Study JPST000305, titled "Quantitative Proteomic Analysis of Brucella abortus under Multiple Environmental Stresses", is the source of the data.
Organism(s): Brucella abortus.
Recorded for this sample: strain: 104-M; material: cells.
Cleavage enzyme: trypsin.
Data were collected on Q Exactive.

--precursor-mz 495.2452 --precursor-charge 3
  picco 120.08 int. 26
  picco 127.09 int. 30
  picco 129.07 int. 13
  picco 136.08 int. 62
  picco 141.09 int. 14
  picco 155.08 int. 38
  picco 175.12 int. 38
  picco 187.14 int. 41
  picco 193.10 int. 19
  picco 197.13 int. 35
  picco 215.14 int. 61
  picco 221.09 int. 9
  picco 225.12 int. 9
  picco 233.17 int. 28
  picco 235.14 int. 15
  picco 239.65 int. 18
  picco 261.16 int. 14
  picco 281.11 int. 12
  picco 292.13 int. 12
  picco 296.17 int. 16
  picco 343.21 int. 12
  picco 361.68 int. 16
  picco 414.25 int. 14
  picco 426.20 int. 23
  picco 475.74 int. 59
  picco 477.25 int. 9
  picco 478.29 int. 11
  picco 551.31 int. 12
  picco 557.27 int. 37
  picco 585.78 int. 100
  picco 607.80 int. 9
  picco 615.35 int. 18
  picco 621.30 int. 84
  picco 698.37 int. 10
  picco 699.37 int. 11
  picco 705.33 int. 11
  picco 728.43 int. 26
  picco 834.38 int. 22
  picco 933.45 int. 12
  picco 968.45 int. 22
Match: ELAGYVEEDFRR (prob. 99%)
Formula: C65H98N18O22; Monoisotopic mass: 1482.7103 Da; Precursor error: +2.3 ppm; Share of listed intensity explained: 62%; Backbone bonds with an ion: 8 of 11; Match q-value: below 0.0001; Species: Brucella abortus; Order not shown by the fragments: E1-L2, E8-D9, F10-R11
Fragment assignments:
120.08 imm(F)
129.07 int AG
136.08 imm(Y)
175.12 y1+
193.10 int GY-CO
215.14 a2+
221.09 int GY
225.12 b2-H2O+
239.65 y3++
292.13 int AGY
361.68 y5++
426.20 y6++
475.74 y7++
478.29 y3+
557.27 y8++
585.78 y9++
621.30 y10++
705.33 y5-NH3+
834.38 y6-NH3+
933.45 y7-NH3+